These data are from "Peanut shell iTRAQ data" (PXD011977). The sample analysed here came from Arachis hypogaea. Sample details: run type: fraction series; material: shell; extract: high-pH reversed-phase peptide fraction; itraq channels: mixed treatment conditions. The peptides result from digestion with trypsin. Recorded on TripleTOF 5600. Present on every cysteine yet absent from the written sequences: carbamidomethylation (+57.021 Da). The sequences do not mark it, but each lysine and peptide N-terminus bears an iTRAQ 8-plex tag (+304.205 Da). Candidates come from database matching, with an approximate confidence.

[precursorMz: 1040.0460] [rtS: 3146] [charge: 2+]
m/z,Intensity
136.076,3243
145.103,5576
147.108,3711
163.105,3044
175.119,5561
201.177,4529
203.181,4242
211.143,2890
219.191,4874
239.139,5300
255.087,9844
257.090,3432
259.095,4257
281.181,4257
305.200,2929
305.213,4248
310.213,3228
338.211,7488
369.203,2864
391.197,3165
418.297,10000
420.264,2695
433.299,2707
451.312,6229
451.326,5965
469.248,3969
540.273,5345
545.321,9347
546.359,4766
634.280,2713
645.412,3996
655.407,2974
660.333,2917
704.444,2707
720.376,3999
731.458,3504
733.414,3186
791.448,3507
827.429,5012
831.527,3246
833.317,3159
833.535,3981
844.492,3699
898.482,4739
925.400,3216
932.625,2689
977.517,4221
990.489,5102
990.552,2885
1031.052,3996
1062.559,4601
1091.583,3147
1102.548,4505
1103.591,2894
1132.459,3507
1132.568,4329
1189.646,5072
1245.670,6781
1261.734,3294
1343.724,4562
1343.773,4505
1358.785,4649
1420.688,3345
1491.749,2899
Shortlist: {"LQSASSVEEALDIAWR": 0.90}
Calculated monoisotopic mass: 2078.0951 Da
Error: -8.5 ppm
Bonds covered: 6 of 15
Fragment ions:
175.119	y(1)
305.213	cleaved tag
418.297	b(1)
545.321	y(4)
546.359	b(2)
791.448	b(5)
827.429	y(7)-NH3
1031.052	prec-H2O++
1102.548	y(9)